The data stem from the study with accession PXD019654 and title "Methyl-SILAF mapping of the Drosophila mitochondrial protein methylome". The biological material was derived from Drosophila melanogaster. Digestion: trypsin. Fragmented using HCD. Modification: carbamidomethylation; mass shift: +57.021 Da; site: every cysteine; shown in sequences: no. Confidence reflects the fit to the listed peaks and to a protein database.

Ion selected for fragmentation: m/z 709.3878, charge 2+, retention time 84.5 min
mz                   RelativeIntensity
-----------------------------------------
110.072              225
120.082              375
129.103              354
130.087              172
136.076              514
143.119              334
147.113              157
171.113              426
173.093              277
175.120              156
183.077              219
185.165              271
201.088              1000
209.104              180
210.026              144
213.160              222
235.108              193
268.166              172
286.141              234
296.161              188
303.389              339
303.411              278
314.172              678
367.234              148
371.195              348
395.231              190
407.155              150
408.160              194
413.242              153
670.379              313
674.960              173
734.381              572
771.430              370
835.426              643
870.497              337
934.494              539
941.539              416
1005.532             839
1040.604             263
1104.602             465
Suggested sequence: EAIVAVTPM[+15.9949]ETIK [98%]
Modified residues: oxidation on M9 | Formula: C62H108N14O21S | Calculated monoisotopic mass: 1416.7534 Da | Intensity explained: 71% | Protein match: Citrate transport protein (sea, Q7KSQ0) | Protein positions: 143-155 | Observed mass: 1416.761 Da
Ions assigned:
129.103 y1-H2O+
130.087 y1-NH3+
143.119 VA-CO internal
147.113 y1+
171.113 VA internal
173.093 a2+
183.077 b2-H2O+
185.165 IV-CO internal
201.088 b2+
213.160 IV internal
296.161 b3-H2O+
314.172 b3+
395.231 b4-H2O+
413.242 b4+
670.379 y6-CH4SO+
734.381 y6+
771.430 y7-CH4SO+
835.426 y7+
870.497 y8-CH4SO+
934.494 y8+
941.539 y9-CH4SO+
1005.532 y9+
1040.604 y10-CH4SO+
1104.602 y10+